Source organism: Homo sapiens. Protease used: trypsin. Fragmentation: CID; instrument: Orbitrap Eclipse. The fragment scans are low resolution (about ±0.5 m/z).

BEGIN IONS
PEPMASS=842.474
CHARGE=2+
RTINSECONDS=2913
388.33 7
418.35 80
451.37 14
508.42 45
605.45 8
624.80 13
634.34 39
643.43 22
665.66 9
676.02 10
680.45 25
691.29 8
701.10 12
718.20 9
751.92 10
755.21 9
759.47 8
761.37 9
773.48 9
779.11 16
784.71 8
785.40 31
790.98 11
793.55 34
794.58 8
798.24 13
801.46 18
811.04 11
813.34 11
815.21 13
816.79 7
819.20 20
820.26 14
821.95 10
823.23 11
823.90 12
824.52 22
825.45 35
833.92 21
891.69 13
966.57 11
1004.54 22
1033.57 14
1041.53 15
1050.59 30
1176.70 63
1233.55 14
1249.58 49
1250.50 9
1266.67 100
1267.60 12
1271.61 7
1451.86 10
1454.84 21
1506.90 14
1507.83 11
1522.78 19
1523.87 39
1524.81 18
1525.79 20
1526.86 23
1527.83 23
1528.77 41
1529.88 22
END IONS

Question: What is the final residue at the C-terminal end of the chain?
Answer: Lysine, i.e. K.

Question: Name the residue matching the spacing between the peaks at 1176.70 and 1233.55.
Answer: Subtraction gives 56.85, which matches the residue mass of glycine (G) (57.02).

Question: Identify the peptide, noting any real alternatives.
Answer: [+304.2071]-LTDQEIGDGK[+304.2071]
Certainty: high

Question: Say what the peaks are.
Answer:
1266.67	y9
418.35	b1
1176.70	b8
508.42	y2
634.34	b3
793.55	y5
1050.59	y7
680.45	y4
1004.54	b6
451.37	y1
1233.55	b9
1033.57	y7-NH3
1267.60	y9 isotope
794.58	y5 isotope
605.45	y3-H2O
388.33	y5-H2O 2+

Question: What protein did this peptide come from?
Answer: Brefeldin A-inhibited guanine nucleotide-exchange protein 2 (ARFGEF2, Q9Y6D5), residues 596 to 605.

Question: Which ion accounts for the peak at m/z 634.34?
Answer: The ion observed at m/z 634.34 is b3. It represents the first 3 residues (LTD), charge 1+.

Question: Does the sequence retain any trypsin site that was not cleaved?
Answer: Missed sites: 0.

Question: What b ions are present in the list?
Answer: b1, b3, b6, b8 and b9.